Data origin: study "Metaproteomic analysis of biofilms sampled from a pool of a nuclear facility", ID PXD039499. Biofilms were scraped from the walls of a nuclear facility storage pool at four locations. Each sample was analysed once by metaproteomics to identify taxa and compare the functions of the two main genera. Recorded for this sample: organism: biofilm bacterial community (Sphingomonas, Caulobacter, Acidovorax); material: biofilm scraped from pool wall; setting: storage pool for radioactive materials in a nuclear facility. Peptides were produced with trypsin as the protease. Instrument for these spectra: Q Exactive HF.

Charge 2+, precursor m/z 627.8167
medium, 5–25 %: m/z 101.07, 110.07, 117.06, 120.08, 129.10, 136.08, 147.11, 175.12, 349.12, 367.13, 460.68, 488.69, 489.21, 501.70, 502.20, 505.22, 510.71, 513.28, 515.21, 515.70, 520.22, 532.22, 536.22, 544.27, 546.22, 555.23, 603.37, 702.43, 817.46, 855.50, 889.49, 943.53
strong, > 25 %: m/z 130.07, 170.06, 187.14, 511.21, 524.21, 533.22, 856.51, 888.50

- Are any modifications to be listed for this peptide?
  No, nothing to report.

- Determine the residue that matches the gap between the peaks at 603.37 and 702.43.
  The spacing comes out at 99.06. That corresponds to valine (V), residue mass 99.07.

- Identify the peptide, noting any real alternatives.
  {"NDHADVLAMIR": 0.99}

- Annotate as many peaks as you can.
  imm. H: 110.07
y1: 175.12
b3-H2O: 349.12
b3: 367.13
y9++: 513.28
y5: 603.37
y6: 702.43
y7: 817.46
y8: 888.50

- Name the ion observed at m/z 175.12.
  The signal at m/z 175.12 is annotated y1: the last residue (R), charge 1+.

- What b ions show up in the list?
  b3.